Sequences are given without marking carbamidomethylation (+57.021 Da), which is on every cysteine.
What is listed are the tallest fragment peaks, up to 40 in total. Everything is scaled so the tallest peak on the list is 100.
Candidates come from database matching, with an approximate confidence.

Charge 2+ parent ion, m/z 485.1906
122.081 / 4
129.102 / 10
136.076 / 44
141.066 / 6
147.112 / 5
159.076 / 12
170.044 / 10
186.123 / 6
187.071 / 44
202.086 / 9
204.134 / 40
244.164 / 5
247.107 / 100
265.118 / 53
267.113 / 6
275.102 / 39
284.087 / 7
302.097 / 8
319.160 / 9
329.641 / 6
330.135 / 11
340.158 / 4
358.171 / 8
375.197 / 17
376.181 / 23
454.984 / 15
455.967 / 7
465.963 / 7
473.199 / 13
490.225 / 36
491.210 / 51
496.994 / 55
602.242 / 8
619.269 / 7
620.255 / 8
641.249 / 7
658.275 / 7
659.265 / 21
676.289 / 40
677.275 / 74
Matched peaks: 129.102 y1-H2O | 136.076 Imm-Y | 147.112 y1 | 159.076 internal-GE-CO | 186.123 y2-H2O | 187.071 internal-GE | 204.134 y2 | 265.118 a2 | 275.102 b2-H2O | 284.087 internal-GED-H2O | 302.097 internal-GED | 319.160 y3 | 330.135 y7-H2O++ | 358.171 y4-H2O | 376.181 y4 | 473.199 y5-H2O | 491.210 y5 | 602.242 y6-H2O | 620.255 y6 | 659.265 y7-H2O | 677.275 y7
Candidate: EYGEDGN(deam)GK
Chance of being right: 90%
PTMs: deamidation on N7
Theoretical neutral mass: 968.3723 Da
Precursor mass error: -5.8 ppm
Share of listed intensity explained: 59%
Bond coverage: 7 of 8
Protein: Carnosine N-methyltransferase (CARNMT1, Q8N4J0)
Protein positions: 138-146
Protein's organism: Homo sapiens
Residues whose order the peaks leave open: E1-Y2

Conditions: Material from Homo sapiens was analysed. Cleaved with trypsin. The peptide ions were fragmented by HCD.